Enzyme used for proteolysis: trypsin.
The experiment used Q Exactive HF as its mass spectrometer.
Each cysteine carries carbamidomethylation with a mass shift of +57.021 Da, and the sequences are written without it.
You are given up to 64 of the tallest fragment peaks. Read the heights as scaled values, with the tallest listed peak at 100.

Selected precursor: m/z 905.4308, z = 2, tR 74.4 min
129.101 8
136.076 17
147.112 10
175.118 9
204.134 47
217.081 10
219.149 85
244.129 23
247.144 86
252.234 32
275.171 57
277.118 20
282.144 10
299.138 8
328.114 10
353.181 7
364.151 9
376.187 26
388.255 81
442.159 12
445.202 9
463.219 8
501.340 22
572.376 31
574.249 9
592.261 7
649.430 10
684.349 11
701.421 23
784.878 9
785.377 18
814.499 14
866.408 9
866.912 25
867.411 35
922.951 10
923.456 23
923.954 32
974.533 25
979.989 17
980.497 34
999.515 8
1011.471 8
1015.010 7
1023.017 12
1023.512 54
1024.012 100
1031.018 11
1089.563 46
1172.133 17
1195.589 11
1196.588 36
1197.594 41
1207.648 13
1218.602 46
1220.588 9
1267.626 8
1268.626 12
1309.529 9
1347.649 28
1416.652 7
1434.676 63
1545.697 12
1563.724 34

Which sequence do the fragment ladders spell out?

The precursor appears at m/z 905.4308 with charge 2+; its neutral mass is 1808.847 Da.

y ladder, starting at 19.018 for water plus a proton, read from the C-terminus:
y1 147.112: +128.094 = K
y2 204.134: +57.022 = G
y3 275.171: +71.037 = A
y4 388.255: +113.084 = L/I
y5 501.340: +113.085 = L/I
y6 572.376: +71.036 = A
y7 701.421: +129.045 = E
y8 814.499: +113.078 = L/I
y9 974.533: +160.034 = C(+57.02)
y10 1089.563: +115.030 = D
y11 1218.602: +129.039 = E
y12 1347.649: +129.047 = E
y13 1434.676: +87.027 = S
y14 1563.724: +129.048 = E
Spacing between the final y ion and MH+: 246.13 = a gap that may be F + V (this step gives no order)

b fragments, read from the N-terminus, starting with one proton (1.007):
b2 247.144: +246.137 = a gap that may be F + V (this step gives no order)
b3 376.187: +129.043 = E
b4 463.219: +87.032 = S
b5 592.261: +129.042 = E
b 1309.529: +717.268 = residues not identified by this step

These singly charged ions give only part of the sequence: {246.137}ESEEDCLEALLAGK. Mass does not tell L from I, so L stands for either.

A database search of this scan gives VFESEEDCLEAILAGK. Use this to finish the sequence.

VF accounts for the 246.137 gap (calc. 246.137).
Total: 1808.850 Da calculated, 1808.847 Da from the precursor.

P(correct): 0.99
Ion assignments:
129.101 y1-H2O
147.112 y1
204.134 y2
217.081 internal-ES
219.149 a2
247.144 b2
275.171 y3
277.118 internal-FE
364.151 internal-FES
376.187 b3
388.255 y4
463.219 b4
501.340 y5
572.376 y6
574.249 b5-H2O
592.261 b5
701.421 y7
814.499 y8
974.533 y9
1089.563 y10
1218.602 y11
1309.529 b11
1347.649 y12
1434.676 y13
1545.697 y14-H2O
1563.724 y14